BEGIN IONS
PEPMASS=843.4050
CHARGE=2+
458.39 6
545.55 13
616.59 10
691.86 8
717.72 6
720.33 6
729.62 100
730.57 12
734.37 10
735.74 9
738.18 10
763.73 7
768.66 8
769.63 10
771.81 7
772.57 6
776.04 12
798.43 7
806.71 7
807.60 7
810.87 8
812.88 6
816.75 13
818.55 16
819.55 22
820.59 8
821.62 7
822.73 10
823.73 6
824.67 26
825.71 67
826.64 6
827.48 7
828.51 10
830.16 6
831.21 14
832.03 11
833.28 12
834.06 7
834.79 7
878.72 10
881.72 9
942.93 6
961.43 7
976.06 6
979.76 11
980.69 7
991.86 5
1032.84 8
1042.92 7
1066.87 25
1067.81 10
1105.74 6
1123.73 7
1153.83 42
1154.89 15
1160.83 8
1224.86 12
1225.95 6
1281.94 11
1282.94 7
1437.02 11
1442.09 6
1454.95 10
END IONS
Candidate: ESSTGASSTDFASLIGR (prob. 99%)
Mods: none
Elemental formula: C69H112N20O29
Calculated mass: 1684.7904 Da
Intensity explained: 29%
Bond coverage: 12 of 16
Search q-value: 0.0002
Neutral mass: 1684.795 Da
Assigned peaks: {"458.39": "y4", "545.55": "y5", "616.59": "y6", "735.74": "y15++", "763.73": "y7", "834.79": "p-H2O++", "878.72": "y8", "979.76": "y9", "980.69": "y9 iso1", "1066.87": "y10", "1067.81": "y10 iso1", "1123.73": "b12-H2O", "1153.83": "y11", "1154.89": "y11 iso1", "1224.86": "y12", "1225.95": "y12 iso1", "1281.94": "y13", "1282.94": "y13 iso1", "1454.95": "b15"}

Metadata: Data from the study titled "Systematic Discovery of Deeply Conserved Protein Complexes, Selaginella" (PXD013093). Sample species: Selaginella moellendorffii. The sample: run type: fraction series; material: green tissue; extract: native protein extract, size exclusion chromatography; fraction: SEC fraction 05. enzyme=trypsin. Measurements were performed with Orbitrap Fusion Lumos as the instrument. Expect fragment mass errors of up to 0.5 m/z.